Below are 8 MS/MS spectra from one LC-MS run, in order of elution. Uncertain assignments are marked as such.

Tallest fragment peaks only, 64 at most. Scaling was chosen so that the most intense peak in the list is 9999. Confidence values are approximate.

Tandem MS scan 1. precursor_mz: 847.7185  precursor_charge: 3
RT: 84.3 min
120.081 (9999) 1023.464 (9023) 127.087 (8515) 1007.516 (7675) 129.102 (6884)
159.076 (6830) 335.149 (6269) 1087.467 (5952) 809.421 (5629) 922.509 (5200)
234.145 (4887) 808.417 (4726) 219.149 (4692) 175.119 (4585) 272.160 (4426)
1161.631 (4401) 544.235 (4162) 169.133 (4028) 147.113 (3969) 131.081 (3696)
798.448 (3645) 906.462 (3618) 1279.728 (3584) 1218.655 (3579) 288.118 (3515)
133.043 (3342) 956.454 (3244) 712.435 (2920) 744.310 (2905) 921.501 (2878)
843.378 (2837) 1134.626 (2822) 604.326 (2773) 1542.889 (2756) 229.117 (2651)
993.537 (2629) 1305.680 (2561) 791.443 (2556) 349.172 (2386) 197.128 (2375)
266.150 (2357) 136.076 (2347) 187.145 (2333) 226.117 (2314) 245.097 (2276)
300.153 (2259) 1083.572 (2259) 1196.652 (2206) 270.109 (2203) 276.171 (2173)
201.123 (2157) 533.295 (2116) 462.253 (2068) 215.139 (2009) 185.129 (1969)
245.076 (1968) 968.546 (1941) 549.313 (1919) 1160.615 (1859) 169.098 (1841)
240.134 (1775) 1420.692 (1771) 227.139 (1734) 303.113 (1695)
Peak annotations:
  175.119 y1 +R
  335.149 y2 +C(+57.02)
  744.310 y5 +FFD
  843.378 y6 +V
  1087.467 y8 +PM(+15.99)
  544.235 y8²⁺
  201.123 b2 +LS
  956.454 b10
  1023.464 y8-CH4SO
  120.081 immonium F
  133.043 immonium C(cam)
Candidates:
1. LSC(+57.02)IGGQ(+0.98)APAPVC(+57.02)AAPM(+15.99)VFFDC(+57.02)R, probability 0.70
2. LSC(+57.02)IGGQAPAPVC(+57.02)AAPM(+15.99)VFFDC(+57.02)R isolated at M+1, probability 0.05
3. another sequence or form, probability 0.25
Precursor neutral mass: 2540.134 Da

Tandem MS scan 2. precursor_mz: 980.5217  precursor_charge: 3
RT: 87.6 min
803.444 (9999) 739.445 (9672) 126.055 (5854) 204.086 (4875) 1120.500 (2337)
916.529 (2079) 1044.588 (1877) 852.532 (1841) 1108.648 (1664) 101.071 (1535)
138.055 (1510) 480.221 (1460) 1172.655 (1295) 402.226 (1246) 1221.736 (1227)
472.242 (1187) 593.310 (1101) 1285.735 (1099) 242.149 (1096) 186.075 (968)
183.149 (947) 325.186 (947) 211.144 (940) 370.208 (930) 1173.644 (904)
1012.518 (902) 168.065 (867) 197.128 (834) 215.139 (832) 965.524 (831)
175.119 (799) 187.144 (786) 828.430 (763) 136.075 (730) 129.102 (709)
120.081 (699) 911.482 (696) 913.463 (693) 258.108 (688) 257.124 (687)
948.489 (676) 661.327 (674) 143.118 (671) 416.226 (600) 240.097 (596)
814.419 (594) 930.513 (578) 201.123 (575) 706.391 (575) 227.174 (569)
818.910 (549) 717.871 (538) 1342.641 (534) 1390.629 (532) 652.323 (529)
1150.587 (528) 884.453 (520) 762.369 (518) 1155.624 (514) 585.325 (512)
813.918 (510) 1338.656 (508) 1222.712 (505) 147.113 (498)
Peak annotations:
  175.119 y1 +R
  480.221 y4 +SAM(+15.99)
  593.310 y5 +L
  706.391 y6 +L
  803.444 y7 +P
  402.226 y7²⁺
  916.529 y8 +L
  1044.588 y9 +Q
  1172.655 y10 +Q
  1285.735 y11 +L
  215.139 b2 +LT
  472.242 b4 +QE
  585.325 b5 +L
  1150.587 b10
  884.453 b14²⁺
  948.489 b15²⁺ +Q
  1012.518 b16²⁺ +Q
  416.226 y4-CH4SO
  739.445 y7-CH4SO
  852.532 y8-CH4SO
  1108.648 y10-CH4SO
  1155.624 y10-NH3
  1221.736 y11-CH4SO
  197.128 b2-H2O
  325.186 b3-H2O
  762.369 b12-H2O²⁺
  818.910 b13-H2O²⁺
  187.144 a2
  370.208 int. LQQ
  101.071 immonium Q
Candidates:
1. LTQELKDHNATS(+203.08)ILQQLPLLSAM(+15.99)R, probability 0.40
2. LTQELKDHNAT(+203.08)SILQQLPLLSAM(+15.99)R, probability 0.30
3. LTQELKDHN(+203.08)ATSILQQLPLLSAM(+15.99)R, probability 0.15
4. another sequence or form, probability 0.15
Precursor neutral mass: 2938.543 Da

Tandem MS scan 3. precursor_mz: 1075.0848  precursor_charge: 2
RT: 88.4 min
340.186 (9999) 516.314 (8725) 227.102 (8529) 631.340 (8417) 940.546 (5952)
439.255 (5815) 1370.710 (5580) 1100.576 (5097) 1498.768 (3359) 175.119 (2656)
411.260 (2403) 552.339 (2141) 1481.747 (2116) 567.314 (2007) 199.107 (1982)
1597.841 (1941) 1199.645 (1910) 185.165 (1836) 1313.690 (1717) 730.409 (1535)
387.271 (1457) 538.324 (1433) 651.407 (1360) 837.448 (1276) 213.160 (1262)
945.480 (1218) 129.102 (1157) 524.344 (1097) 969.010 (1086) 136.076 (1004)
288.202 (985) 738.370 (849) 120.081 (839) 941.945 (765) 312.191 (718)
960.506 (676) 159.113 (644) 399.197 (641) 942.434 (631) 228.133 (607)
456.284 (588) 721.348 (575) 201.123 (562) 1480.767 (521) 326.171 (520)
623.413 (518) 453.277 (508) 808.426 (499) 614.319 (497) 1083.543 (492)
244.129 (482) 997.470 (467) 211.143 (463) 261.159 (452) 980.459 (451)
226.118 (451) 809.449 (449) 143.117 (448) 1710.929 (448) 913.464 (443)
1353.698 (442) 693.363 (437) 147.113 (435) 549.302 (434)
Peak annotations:
  175.119 y1 +R
  288.202 y2 +L
  387.271 y3 +V
  516.314 y4 +E
  631.340 y5 +N(+0.98)
  730.409 y6 +V
  940.546 y8 +PL
  1100.576 y9 +C(+57.02)
  1199.645 y10 +V
  1313.690 y11 +N
  1370.710 y12 +G
  1498.768 y13 +Q
  1597.841 y14 +V
  1710.929 y15 +L
  969.010 y17²⁺ +PE
  213.160 b2 +VL
  439.255 b4 +PE
  552.339 b5 +L
  651.407 b6 +V
  614.319 y5-NH3
  1083.543 y9-NH3
  1480.767 y13-H2O
  1481.747 y13-NH3
  960.506 y17-NH3²⁺
  185.165 a2
  411.260 a4
  524.344 a5
  623.413 a6
  199.107 int. PE-CO
  211.143 int. LP
  227.102 int. PE
  228.133 int. VQ
  340.186 int. LPE
  399.197 int. VQGN
  567.314 int. PELVQ
Candidates:
1. VLPELVQGNVC(+57.02)PLVN(+0.98)EVLR, probability 0.99
Monoisotopic mass: 2148.1613 Da | Precursor neutral mass: 2148.155 Da | Order not fixed by the main ion series: V1-L2, P3-E4, P12-L13

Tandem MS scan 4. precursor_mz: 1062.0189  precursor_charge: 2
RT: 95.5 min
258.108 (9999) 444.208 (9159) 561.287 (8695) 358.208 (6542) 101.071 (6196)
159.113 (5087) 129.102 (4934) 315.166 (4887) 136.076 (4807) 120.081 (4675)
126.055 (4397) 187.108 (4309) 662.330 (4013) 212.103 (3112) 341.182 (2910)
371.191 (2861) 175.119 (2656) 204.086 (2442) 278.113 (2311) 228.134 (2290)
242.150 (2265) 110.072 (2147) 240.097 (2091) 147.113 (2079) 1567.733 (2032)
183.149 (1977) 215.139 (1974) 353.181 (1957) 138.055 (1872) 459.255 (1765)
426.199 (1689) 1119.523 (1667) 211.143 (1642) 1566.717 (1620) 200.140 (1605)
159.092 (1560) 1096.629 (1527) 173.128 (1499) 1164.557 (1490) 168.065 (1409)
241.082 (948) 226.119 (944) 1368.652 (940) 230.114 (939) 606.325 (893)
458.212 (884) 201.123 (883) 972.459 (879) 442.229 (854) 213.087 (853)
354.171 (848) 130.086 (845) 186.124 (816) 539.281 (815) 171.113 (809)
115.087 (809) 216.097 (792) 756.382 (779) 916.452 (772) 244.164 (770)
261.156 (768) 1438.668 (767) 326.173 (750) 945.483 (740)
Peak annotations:
  147.113 y1 +K
  261.156 y2 +N
  358.208 y3 +P
  662.330 y4 +T(+203.08)
  972.459 y6 +YF
  1119.523 y7 +F
  1438.668 y10 +ATF
  1566.717 y11 +Q
  187.108 b2 +SV
  315.166 b3 +Q
  444.208 b4 +E
  756.382 b7 +IQA
  129.102 y1-H2O
  130.086 y1-NH3
  341.182 y3-NH3
  426.199 b4-H2O
  539.281 b5-H2O
  159.113 a2
  353.181 int. QEI-H2O
  371.191 int. QEI
  442.229 int. EIQA
  101.071 immonium Q
  120.081 immonium F
  136.076 immonium Y
  1567.733 y11 iso1
Candidates:
1. SVQEIQATFFYFT(+203.08)PNK, probability 0.50
2. SVQEIQAT(+203.08)FFYFTPNK, probability 0.15
3. SVQEIQATFFYFTPN(+203.08)K, probability 0.05
4. another sequence or form, probability 0.30
Precursor neutral mass: 2122.023 Da

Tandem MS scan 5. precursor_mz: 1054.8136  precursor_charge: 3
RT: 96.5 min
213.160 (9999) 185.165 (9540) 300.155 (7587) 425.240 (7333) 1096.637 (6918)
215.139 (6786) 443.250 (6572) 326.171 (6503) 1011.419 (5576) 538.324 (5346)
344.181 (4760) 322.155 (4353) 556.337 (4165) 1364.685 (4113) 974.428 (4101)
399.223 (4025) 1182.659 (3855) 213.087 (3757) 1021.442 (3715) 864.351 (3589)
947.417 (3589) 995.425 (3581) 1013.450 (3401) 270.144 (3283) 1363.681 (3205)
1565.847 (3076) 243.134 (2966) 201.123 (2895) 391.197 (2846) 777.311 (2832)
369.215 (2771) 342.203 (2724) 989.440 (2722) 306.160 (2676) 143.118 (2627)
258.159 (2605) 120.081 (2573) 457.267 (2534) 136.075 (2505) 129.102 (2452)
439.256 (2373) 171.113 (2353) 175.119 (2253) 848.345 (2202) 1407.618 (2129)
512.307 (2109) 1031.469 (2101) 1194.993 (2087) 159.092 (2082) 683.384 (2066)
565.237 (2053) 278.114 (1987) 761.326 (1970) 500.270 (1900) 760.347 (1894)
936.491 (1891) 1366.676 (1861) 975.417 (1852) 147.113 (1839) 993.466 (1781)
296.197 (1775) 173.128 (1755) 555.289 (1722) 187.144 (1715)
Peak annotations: no ion series assigned
Candidates: unknown
Precursor neutral mass: 3161.419 Da

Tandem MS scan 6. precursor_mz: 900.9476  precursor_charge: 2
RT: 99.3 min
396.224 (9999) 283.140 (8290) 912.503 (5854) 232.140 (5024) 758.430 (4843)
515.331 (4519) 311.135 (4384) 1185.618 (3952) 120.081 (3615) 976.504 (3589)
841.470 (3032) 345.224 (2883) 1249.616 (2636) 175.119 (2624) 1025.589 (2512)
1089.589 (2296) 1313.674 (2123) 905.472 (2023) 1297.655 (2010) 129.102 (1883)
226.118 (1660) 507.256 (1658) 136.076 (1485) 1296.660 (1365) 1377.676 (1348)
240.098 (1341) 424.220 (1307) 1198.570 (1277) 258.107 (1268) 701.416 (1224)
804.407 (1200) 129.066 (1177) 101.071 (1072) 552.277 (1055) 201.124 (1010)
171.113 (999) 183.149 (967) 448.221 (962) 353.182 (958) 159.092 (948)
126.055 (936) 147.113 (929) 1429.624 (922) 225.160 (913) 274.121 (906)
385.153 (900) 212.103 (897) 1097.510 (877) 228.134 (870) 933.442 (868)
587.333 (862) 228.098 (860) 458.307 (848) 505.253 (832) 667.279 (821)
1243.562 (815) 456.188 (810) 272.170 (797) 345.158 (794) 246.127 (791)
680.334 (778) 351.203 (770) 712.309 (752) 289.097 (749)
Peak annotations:
  175.119 y1 +R
  232.140 y2 +G
  345.224 y3 +L
  458.307 y4 +L
  515.331 y5 +G
  701.416 y6 +W
  758.430 y7 +G
  905.472 y8 +M(+15.99)
  976.504 y9 +A
  1089.589 y10 +L
  1249.616 y11 +C(+57.02)
  1377.676 y12 +Q
  171.113 b2 +LG
  424.220 b5 +N(-17.03)GV
  552.277 b6 +Q
  712.309 b7 +C(+57.02)
  841.470 y8-CH4SO
  912.503 y9-CH4SO
  1025.589 y10-CH4SO
  1185.618 y11-CH4SO
  1313.674 y12-CH4SO
  396.224 a5
  311.135 int. GN(-17.03)GV
  345.158 int. C(+57.02)LA
  101.071 immonium Q
  159.092 immonium W
Candidates:
1. LGN(-17.03)GVQC(+57.02)LAM(+15.99)GWGLLGR, probability 0.70
2. another sequence or form, probability 0.30
Precursor neutral mass: 1799.881 Da

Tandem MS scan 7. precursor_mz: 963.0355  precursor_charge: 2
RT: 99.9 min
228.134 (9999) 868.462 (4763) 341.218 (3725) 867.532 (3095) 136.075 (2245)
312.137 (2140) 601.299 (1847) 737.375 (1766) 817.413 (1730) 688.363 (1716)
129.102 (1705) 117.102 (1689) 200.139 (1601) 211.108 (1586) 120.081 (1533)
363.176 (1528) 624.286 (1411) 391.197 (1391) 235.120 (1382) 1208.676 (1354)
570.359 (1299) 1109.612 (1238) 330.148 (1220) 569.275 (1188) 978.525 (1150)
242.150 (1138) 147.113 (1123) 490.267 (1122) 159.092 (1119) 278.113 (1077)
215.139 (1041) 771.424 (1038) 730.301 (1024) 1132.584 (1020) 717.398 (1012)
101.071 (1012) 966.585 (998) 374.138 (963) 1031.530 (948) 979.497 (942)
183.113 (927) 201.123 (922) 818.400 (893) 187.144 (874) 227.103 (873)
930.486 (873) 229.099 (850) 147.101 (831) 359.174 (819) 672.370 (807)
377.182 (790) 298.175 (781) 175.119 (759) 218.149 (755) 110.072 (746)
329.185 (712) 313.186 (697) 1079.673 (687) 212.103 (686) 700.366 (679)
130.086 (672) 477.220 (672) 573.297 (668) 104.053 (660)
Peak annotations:
  771.424 y6
  868.462 y7 +P
  1109.612 y9 +LQ
  1208.676 y10 +V
  228.134 b2 +VQ
  341.218 b3 +L
  717.398 b6 +YNV
  979.497 y8-NH3
  211.108 b2-NH3
  601.299 b5-NH3
  700.366 b6-NH3
  200.139 a2
  313.186 int. NVV
  363.176 int. QPH
  377.182 int. YNV
  391.197 int. LYN
  477.220 int. PHQN
  490.267 int. LYNV
  624.286 int. PHQNF
  737.375 int. PHQNFL
  101.071 immonium Q
  110.072 immonium H
  120.081 immonium F
  136.075 immonium Y
Candidates:
1. VQLYNVVLQPHQNFLL, probability 0.90
Monoisotopic mass: 1924.0571 Da | Precursor neutral mass: 1924.056 Da | Order not fixed by the main ion series: V1-Q2, Y4-V6, L8-Q9, H11-L16

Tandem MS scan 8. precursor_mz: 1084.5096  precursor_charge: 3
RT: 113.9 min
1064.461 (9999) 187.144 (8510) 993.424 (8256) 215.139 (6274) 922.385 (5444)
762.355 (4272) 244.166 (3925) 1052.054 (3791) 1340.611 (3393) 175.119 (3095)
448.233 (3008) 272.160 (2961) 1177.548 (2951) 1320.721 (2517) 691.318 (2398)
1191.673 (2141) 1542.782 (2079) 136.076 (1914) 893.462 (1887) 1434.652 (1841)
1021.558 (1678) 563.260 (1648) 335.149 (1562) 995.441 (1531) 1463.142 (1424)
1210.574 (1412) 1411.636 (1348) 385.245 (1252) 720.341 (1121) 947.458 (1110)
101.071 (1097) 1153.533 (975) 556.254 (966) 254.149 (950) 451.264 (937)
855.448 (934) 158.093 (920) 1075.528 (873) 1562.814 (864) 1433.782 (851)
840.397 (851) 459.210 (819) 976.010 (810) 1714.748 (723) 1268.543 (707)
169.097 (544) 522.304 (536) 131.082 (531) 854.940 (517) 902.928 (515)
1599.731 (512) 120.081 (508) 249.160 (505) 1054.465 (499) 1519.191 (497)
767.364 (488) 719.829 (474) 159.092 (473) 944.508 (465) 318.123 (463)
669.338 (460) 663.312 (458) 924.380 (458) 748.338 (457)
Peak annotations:
  175.119 y1 +R
  335.149 y2 +C(+57.02)
  448.233 y3 +L
  563.260 y4 +D
  691.318 y5 +Q
  762.355 y6 +A
  922.385 y7 +C(+57.02)
  993.424 y8 +A
  1064.461 y9 +A
  1177.548 y10 +L
  1340.611 y11 +Y
  1411.636 y12 +A
  1599.731 y14 +ST
  1714.748 y15 +D
  272.160 b2 +(+57.02)-TL
  385.245 b3 +L
  663.312 b12²⁺
  158.093 y1-NH3
  318.123 y2-NH3
  748.338 y13-NH3²⁺
  254.149 b2-H2O
  947.458 b18-H2O²⁺
  131.082 a1
  244.166 a2
  169.097 int. PA
  101.071 immonium Q
  120.081 immonium F
  136.076 immonium Y
Candidates:
1. (+57.02)-TLLGPAFAEC(+57.02)HALVDSTAYLAAC(+57.02)AQDLC(+57.02)R, probability 0.45
2. TLLGPAFAEC(+57.02)H(+57.02)ALVDSTAYLAAC(+57.02)AQDLC(+57.02)R, probability 0.20
3. TLLGPAFAE(+57.02)C(+57.02)HALVDSTAYLAAC(+57.02)AQDLC(+57.02)R, probability 0.05
4. another sequence or form, probability 0.30
Precursor neutral mass: 3250.507 Da

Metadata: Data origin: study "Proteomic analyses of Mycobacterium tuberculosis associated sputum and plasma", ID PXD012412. Species in the dataset: Mycobacterium tuberculosis and Homo sapiens. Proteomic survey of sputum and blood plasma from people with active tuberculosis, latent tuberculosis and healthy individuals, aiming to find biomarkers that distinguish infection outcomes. Conditions of this sample: extract: FASP tryptic digest. Digestion of the proteins employed trypsin. MS/MS on Q Exactive, fragmentation by HCD.